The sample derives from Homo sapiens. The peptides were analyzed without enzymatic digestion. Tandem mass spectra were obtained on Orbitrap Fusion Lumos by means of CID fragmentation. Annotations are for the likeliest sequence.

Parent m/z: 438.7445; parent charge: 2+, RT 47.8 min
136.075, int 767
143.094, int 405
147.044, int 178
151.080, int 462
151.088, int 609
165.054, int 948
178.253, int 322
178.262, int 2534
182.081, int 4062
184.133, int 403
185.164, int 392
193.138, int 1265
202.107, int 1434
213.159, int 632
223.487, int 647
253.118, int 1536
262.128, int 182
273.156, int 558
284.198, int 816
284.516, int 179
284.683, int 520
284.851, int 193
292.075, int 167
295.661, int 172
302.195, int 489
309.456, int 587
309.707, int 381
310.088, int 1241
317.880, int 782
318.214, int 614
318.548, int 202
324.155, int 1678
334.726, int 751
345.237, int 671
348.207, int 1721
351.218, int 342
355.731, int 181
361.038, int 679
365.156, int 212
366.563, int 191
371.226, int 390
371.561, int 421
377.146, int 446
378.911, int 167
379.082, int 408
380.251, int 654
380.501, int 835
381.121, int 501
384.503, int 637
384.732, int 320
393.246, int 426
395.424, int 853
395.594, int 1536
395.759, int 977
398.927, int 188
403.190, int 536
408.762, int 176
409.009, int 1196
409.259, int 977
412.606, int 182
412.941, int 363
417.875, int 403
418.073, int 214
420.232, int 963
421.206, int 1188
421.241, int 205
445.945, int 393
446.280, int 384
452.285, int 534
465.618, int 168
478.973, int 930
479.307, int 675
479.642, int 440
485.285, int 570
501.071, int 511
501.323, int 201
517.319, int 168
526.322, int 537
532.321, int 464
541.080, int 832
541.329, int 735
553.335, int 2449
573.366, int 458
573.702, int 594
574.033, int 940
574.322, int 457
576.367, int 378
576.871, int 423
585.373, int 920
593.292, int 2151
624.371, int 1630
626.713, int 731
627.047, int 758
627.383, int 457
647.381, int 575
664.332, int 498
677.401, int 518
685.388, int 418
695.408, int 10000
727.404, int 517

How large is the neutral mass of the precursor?
875.474 Da; that is (m/z − 1.00728) times 2.

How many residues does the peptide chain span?
Residues: 9.

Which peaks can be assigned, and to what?
m/z 182.081: y1
m/z 253.118: y2
m/z 324.155: y3
m/z 593.292: y6
m/z 664.332: y7
m/z 213.159: b2
m/z 284.198: b3
m/z 452.285: b5
m/z 553.335: b6
m/z 624.371: b7
m/z 695.408: b8
m/z 677.401: b8-H2O
m/z 185.164: a2
m/z 136.075: Y immonium

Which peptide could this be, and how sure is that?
{"LVAPATAAY": 0.99}

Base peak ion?
The m/z 695.408 peak is b8, meaning the first 8 residues (LVAPATAA), charge 1+.